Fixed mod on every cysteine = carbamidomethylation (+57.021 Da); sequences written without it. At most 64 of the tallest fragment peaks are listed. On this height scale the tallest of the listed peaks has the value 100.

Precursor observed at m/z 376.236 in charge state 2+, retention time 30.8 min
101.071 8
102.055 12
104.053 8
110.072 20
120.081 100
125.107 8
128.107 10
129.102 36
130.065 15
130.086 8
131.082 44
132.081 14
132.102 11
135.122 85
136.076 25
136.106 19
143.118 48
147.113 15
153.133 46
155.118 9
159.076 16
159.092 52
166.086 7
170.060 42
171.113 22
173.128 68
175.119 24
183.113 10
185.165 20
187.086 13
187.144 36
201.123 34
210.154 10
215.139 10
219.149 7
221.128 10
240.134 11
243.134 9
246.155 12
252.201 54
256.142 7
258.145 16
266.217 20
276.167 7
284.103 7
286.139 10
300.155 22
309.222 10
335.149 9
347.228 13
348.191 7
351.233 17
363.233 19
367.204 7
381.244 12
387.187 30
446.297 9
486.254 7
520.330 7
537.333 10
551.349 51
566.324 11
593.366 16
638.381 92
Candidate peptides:
1. LGSLDLK[Label:13C(6)] - very strong
Elemental formula: C27[13C]6H60N8O11; Calculated monoisotopic mass: 750.4583 Da; Cleavages seen: 6 of 6; Protein: Leucine-rich repeat-containing protein 23 (Lrrc23, O35125); Location: 154-160; Taxon: Mus musculus; Observed mass: 750.457 Da
Fragment annotation:
101.071 8 unassigned
102.055 12 unassigned
104.053 8 unassigned
110.072 20 unassigned
120.081 100 unassigned
125.107 8 unassigned
128.107 10 unassigned
129.102 36 unassigned
130.065 15 unassigned
130.086 8 unassigned
131.082 44 unassigned
132.081 14 unassigned
132.102 11 unassigned
135.122 85 y(1)-H2O
136.076 25 unassigned
136.106 19 y(1)-NH3
143.118 48 a(2)
147.113 15 unassigned
153.133 46 y(1)
155.118 9 unassigned
159.076 16 unassigned
159.092 52 unassigned
166.086 7 unassigned
170.060 42 unassigned
171.113 22 b(2)
173.128 68 unassigned
175.119 24 unassigned
183.113 10 unassigned
185.165 20 unassigned
187.086 13 unassigned
187.144 36 unassigned
201.123 34 unassigned
210.154 10 unassigned
215.139 10 unassigned
219.149 7 unassigned
221.128 10 unassigned
240.134 11 b(3)-H2O
243.134 9 unassigned
246.155 12 unassigned
252.201 54 unassigned
256.142 7 unassigned
258.145 16 b(3)
266.217 20 y(2)
276.167 7 unassigned
284.103 7 unassigned
286.139 10 unassigned
300.155 22 unassigned
309.222 10 unassigned
335.149 9 unassigned
347.228 13 unassigned
348.191 7 unassigned
351.233 17 unassigned
363.233 19 y(3)-H2O
367.204 7 unassigned
381.244 12 y(3)
387.187 30 unassigned
446.297 9 unassigned
486.254 7 b(5)
520.330 7 unassigned
537.333 10 unassigned
551.349 51 unassigned
566.324 11 unassigned
593.366 16 unassigned
638.381 92 y(6)

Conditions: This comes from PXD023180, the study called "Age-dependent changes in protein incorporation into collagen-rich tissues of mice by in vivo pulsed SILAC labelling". The origin of the sample is Mus musculus. Sample details: treatment: pulsed SILAC heavy lysine diet. Proteins were subjected to digestion with trypsin. The technique used to fragment the peptides was HCD.